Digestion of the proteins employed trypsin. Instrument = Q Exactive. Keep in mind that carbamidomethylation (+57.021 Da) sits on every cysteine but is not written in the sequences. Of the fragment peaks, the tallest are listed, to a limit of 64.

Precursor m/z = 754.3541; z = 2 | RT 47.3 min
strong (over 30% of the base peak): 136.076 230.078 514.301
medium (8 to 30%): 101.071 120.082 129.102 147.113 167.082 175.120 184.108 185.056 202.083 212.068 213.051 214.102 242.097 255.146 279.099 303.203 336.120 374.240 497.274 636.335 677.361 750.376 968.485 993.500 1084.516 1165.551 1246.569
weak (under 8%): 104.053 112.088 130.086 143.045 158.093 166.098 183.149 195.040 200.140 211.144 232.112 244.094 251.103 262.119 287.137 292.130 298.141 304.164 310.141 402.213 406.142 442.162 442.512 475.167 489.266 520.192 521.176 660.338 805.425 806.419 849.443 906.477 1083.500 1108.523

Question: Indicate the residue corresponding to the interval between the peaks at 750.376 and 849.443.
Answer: Observed 99.067, residue mass 99.068, matched to valine (V).

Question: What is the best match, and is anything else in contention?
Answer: DNIGDSGVNFDAGVK (99%)

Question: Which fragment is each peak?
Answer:
120.082 → F immonium
129.102 → y1-H2O
130.086 → y1-NH3
147.113 → y1
202.083 → a2
212.068 → b2-H2O
213.051 → b2-NH3
230.078 → b2
244.094 → internal-DAG
303.203 → y3
374.240 → y4
489.266 → y5
636.335 → y6
750.376 → y7
849.443 → y8
906.477 → y9
993.500 → y10
1108.523 → y11
1165.551 → y12
Looks chimeric with: QMYDYQYPIER, 2+, precursor 753.34. Ions: y1 175.120, y2 304.164, y4 514.301, y5 677.361, y6 805.425, y7 968.485, y9 1246.569